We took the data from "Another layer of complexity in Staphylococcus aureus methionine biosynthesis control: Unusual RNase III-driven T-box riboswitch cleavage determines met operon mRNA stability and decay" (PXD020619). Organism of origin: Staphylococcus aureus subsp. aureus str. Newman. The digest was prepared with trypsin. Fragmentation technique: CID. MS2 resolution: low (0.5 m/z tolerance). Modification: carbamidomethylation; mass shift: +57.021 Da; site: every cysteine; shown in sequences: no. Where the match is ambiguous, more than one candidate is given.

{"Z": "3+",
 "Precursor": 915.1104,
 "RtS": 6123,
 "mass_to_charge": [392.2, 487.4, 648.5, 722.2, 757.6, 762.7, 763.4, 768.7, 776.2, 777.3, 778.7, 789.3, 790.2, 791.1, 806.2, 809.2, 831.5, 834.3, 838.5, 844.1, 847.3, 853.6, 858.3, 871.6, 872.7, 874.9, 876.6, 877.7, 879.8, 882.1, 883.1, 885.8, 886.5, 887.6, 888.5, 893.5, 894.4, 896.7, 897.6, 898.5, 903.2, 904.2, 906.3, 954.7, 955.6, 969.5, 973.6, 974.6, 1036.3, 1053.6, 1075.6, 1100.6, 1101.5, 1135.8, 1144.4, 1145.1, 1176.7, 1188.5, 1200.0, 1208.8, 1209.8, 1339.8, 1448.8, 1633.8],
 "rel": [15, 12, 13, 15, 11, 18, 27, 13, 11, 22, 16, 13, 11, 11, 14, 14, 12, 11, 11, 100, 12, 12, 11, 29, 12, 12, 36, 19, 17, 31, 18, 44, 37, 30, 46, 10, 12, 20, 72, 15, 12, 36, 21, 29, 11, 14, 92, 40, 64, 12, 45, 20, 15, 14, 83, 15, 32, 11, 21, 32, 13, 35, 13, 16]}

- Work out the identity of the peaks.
  789.3: y7 | 876.6: y8 | 973.6: y9 | 487.4: y9++ | 648.5: y12++ | 722.2: y13++ | 778.7: y14++ | 847.3: y15++ | 904.2: y16++ | 954.7: y17++ | 1036.3: y18++ | 1100.6: y19++ | 1144.4: y20++ | 763.4: y20+++ | 1208.8: y21++ | 806.2: y21+++ | 844.1: y22+++ | 882.1: y23+++ | 1188.5: b10 | 1448.8: b12 | 1633.8: b14 | 885.8: b15++ | 877.7: y8 13C | 974.6: y9 13C

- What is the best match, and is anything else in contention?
  VDLESEYTNHLFANHPSAVIAMER, very strong

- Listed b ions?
  b10, b12, b14 and b15.

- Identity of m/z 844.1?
  m/z 844.1 is identified as y22+++, representing the last 22 residues (LESEYTNHLFANHPSAVIAMER), charge 3+.

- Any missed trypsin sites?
  Missed sites: 0.

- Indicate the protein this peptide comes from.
  Uncharacterized protein (NWMN_0079, A0A0H3K5L3), residues 111 to 134.